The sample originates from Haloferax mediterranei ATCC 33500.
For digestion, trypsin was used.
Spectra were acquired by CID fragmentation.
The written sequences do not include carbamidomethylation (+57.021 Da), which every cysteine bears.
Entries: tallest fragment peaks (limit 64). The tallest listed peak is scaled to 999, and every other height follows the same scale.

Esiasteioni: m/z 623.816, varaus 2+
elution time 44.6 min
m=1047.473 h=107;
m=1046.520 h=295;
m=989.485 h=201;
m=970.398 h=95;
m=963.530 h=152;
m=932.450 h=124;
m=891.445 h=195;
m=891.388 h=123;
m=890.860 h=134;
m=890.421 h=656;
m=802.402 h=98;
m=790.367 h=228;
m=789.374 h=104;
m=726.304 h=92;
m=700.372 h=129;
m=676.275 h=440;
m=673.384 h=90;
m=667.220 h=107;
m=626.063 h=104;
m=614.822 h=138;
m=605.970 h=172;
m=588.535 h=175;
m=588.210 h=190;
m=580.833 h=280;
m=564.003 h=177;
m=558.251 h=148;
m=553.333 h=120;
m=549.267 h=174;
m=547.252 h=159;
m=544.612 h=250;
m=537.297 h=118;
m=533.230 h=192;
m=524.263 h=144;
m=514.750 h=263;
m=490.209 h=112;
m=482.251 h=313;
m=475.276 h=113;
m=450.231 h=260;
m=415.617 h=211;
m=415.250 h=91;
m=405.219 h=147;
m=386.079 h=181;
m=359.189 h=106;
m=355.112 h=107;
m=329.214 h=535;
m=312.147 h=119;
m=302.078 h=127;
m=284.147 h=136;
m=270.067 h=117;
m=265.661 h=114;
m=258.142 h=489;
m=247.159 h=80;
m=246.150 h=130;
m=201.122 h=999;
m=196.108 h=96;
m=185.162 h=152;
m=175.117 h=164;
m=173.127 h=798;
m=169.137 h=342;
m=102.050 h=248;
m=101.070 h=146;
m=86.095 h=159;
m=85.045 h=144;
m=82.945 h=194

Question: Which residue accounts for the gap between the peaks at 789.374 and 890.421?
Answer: The gap equals 101.047 and corresponds to threonine (T), which has a residue mass of 101.048.

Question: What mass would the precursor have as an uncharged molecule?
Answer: Neutral mass = 2 × (m/z − 1.00728) = 1245.617 Da.

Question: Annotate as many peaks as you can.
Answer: 175.117 (y1) | 547.252 (y5) | 789.374 (y7) | 890.421 (y8) | 989.485 (y9) | 1046.520 (y10) | 201.122 (b2) | 258.142 (b3) | 514.750 (y10-18(2+)) | 553.333 (b6-18) | 173.127 (a2) | 614.822 (parent-18(2+)) | 86.095 (imm(L/I))

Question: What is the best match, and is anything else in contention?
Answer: SLGVTIEGEDAR (99%)

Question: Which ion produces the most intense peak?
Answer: m/z 201.122: b2, the first 2 residues (SL), charge 1+.

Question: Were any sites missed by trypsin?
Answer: The peptide contains none.